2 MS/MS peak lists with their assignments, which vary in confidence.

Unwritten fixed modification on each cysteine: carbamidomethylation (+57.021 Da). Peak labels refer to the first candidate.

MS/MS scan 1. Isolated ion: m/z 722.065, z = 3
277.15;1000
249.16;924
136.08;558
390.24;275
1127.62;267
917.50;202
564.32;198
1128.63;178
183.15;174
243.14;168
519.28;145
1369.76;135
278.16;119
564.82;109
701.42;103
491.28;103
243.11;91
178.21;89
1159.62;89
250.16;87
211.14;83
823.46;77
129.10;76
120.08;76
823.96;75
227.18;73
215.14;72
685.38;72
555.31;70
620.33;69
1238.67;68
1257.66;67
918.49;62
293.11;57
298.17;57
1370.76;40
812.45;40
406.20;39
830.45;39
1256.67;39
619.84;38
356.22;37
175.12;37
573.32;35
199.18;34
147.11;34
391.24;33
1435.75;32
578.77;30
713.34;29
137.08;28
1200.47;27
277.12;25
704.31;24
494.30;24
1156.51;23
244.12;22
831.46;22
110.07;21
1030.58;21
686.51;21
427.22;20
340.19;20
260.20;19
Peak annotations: y1 +K (147.11); y5 (573.32); y11 (1257.66); b3 +IFE (390.24); b4++ +Y (277.15); y1-H2O (129.10); y5-H2O (555.31); b2-H2O (243.14); immonium F (120.08); immonium Y (136.08); b3 iso1 (391.24)
Proposed peptide: IFEYLQLSLEEEPLTIVK 0.35; anything else 0.65

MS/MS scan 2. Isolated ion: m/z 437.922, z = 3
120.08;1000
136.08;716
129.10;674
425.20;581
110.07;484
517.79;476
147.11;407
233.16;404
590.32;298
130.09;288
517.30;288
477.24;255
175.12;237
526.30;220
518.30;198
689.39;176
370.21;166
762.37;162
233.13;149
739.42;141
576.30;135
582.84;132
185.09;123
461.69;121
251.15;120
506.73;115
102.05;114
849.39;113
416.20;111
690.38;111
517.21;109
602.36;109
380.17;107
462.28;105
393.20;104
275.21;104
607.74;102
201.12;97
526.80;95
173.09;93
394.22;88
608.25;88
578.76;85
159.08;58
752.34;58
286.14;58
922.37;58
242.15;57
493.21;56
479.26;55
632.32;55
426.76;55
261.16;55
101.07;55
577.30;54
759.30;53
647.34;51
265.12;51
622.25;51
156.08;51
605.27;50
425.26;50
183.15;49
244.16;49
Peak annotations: -
Proposed peptide: no confident match

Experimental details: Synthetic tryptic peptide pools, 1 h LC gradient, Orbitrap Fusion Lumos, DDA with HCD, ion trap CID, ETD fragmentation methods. Conditions of this sample: run type: standard; material: synthetic tryptic peptide pool. Fragmentation method: HCD. Fragment masses are of low resolution, good to about 0.5 m/z. The peptides are synthetic standards.